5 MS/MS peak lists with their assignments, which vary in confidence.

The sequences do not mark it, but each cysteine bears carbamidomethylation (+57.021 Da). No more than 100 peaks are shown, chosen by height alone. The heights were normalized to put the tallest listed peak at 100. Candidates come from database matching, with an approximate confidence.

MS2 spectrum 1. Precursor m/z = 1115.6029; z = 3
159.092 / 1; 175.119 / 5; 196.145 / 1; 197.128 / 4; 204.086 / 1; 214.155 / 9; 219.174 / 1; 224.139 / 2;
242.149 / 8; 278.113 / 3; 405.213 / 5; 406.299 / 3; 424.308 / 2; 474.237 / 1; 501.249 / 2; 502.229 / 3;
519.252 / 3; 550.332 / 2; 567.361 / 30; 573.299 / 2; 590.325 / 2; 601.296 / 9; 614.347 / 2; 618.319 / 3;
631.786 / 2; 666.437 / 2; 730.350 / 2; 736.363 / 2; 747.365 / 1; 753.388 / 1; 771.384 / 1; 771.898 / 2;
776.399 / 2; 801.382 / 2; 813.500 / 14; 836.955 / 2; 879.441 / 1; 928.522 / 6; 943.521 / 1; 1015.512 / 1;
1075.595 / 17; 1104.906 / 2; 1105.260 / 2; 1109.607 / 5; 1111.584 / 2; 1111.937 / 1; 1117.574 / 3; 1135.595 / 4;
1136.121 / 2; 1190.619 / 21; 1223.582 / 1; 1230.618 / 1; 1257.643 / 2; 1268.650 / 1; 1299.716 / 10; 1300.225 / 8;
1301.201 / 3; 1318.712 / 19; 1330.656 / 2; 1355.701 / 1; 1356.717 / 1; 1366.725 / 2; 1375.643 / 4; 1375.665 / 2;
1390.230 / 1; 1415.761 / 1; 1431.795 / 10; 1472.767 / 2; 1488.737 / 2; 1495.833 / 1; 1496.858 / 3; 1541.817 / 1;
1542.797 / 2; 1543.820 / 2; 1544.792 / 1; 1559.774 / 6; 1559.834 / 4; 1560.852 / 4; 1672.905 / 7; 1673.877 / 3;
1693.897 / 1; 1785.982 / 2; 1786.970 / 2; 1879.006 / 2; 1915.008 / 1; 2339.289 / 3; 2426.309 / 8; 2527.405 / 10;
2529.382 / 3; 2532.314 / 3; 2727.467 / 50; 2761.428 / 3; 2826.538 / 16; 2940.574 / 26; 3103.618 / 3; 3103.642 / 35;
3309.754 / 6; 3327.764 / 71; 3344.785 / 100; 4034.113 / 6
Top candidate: not identified

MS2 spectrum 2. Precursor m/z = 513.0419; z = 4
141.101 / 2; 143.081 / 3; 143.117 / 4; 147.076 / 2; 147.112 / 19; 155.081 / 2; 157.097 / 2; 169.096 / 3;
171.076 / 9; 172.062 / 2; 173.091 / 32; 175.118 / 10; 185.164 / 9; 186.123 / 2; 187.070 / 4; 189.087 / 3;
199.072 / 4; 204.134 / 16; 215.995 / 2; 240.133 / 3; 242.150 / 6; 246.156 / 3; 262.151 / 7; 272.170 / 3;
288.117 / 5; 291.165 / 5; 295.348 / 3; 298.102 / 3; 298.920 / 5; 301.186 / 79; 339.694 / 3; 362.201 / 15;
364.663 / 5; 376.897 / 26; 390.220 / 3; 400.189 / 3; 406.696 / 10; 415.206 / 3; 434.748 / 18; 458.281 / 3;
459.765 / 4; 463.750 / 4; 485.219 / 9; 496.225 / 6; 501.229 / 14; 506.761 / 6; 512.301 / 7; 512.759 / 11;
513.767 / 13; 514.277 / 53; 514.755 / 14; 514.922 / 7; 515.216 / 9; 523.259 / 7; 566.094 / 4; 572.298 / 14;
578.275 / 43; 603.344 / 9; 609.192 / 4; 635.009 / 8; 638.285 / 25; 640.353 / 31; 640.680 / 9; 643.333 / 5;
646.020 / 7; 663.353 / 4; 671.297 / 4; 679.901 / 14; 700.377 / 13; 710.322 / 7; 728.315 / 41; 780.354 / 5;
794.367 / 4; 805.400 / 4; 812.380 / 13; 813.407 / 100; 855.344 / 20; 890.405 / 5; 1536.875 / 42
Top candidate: IQAKPK[Methyl]PKPNQNLSEASGK
Reliability: long shot
Alternatives: IQAKPKPK[Methyl]PNQNLSEASGK, long shot; IQAK[Methyl]PKPKPNQNLSEASGK, long shot
Ion assignments (best match): y(1) at 147.112; y(4)-NH3^2 at 173.091; y(2)-H2O at 186.123; y(2) at 204.134; b(2) at 242.150; int SEA at 288.117; y(3) at 291.165; y(4) at 362.201; y(6) at 578.275; y(17)^3 at 603.344; b(18)^3 at 635.009; y(18)^3 at 646.020; b(12)^2 at 679.901; y(8) at 805.400

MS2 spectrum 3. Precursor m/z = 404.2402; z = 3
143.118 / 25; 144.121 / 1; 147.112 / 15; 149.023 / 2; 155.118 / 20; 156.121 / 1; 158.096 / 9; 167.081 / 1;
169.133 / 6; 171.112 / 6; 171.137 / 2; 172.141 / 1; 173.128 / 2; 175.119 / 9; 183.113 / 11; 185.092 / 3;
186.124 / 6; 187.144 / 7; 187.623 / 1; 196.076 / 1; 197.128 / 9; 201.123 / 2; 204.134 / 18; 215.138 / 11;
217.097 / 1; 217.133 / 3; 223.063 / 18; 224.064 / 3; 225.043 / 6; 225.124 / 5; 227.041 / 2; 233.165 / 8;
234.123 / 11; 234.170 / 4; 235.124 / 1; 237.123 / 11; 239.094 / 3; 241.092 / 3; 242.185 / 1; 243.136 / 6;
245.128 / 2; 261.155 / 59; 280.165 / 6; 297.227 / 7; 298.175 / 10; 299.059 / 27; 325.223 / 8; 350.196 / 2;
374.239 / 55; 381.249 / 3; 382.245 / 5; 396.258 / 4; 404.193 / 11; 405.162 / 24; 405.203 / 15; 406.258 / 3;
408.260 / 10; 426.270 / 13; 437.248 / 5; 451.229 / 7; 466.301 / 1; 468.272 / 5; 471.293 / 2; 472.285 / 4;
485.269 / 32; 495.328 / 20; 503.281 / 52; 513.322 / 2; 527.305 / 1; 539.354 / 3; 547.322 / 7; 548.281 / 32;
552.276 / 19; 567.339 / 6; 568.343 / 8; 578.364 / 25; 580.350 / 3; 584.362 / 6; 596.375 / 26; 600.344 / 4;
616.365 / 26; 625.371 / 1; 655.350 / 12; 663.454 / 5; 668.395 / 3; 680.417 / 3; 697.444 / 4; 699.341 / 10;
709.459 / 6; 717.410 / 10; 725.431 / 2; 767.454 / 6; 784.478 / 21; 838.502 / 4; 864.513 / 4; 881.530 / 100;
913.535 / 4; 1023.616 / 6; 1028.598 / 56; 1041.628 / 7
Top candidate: no confident match

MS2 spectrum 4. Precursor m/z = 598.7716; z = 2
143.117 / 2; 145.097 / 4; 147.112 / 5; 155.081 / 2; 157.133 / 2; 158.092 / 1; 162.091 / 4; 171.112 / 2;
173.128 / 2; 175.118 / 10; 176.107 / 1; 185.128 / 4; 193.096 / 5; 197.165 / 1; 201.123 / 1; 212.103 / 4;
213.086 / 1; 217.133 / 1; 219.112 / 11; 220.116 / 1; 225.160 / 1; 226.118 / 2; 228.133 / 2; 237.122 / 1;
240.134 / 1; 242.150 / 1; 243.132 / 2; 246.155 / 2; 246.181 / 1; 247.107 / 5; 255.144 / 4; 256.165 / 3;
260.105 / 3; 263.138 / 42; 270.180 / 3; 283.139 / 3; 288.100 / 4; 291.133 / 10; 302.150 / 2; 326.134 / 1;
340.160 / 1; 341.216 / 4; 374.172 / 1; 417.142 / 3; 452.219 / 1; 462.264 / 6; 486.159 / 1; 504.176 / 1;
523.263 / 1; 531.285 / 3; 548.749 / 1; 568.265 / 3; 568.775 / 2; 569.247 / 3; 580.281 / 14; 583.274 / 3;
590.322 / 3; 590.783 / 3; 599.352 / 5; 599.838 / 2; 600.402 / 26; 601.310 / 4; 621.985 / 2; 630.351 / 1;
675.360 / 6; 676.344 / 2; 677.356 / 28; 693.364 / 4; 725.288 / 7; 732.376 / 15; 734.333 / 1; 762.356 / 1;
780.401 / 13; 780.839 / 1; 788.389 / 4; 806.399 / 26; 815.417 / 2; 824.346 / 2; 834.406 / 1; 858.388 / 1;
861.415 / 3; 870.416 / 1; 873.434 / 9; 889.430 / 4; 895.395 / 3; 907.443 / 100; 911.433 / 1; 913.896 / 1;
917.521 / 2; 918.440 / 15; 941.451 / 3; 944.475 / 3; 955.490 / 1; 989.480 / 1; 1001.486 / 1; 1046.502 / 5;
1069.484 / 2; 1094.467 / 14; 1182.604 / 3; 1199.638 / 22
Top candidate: [Delta:H(2)C(2)]-TCESLGAGGYR
Reliability: toss-up
Ion assignments: y(1)-NH3 at 158.092; y(1) at 175.118; a(2) at 260.105; b(2) at 288.100; b(3) at 417.142; y(4) at 452.219; b(4)-H2O at 486.159; b(4) at 504.176; y(5) at 523.263; y(6) at 580.281; y(7)-NH3 at 676.344; y(7) at 693.364; y(8) at 780.401

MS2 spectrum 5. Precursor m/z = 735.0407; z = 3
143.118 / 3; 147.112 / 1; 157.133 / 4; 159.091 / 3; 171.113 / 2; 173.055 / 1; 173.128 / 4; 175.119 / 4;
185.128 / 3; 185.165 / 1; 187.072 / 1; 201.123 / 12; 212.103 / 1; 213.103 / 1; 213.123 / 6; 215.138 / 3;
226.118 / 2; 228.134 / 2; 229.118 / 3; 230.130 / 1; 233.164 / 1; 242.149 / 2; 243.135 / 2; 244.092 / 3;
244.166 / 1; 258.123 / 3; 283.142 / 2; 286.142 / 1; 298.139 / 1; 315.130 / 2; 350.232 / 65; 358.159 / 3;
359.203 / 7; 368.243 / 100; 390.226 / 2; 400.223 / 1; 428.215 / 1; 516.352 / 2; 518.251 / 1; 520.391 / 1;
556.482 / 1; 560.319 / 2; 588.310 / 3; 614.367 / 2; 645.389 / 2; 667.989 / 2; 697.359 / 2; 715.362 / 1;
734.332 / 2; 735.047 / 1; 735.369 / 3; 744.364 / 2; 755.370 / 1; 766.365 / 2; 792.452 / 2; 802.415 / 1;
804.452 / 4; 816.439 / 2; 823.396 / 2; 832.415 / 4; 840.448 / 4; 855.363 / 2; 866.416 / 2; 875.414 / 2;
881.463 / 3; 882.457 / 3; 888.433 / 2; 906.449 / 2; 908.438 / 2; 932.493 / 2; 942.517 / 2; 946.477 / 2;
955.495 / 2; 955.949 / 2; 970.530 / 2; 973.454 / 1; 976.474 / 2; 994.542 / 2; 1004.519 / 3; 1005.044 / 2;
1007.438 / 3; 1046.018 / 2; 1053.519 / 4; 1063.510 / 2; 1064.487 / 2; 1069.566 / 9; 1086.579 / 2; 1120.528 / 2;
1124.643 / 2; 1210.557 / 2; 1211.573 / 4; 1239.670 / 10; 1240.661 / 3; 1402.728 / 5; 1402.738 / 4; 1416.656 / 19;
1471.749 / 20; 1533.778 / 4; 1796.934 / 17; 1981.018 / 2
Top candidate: IAQDLEMYGINYFEIK[Methyl]NK
Reliability: long shot
Ion assignments: y(1) at 147.112; a(2) at 157.133; b(2) at 185.128; b(4) at 428.215; y(4) at 516.352; y(5) at 645.389; y(6) at 792.452; y(13)-NH3^2 at 823.396; y(8) at 1069.566; y(10) at 1239.670; y(11) at 1402.738; y(12) at 1533.778

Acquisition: The origin of the sample is Homo sapiens. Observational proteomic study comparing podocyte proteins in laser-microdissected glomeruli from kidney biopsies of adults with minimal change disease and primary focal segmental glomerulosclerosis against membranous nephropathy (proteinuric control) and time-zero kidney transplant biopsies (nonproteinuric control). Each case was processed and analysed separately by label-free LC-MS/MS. FFPE kidney sections on PEN slides, deparaffinized; glomeruli laser-microdissected; proteins extracted by heating at 98°C in Tris/zwittergent, reduced with TCEP, alkylated with iodoacetamide, digested with trypsin/LysC; label-free LC-MS/MS on Q Exactive. Protease for the digest: trypsin. Mass spectrometer: Q Exactive.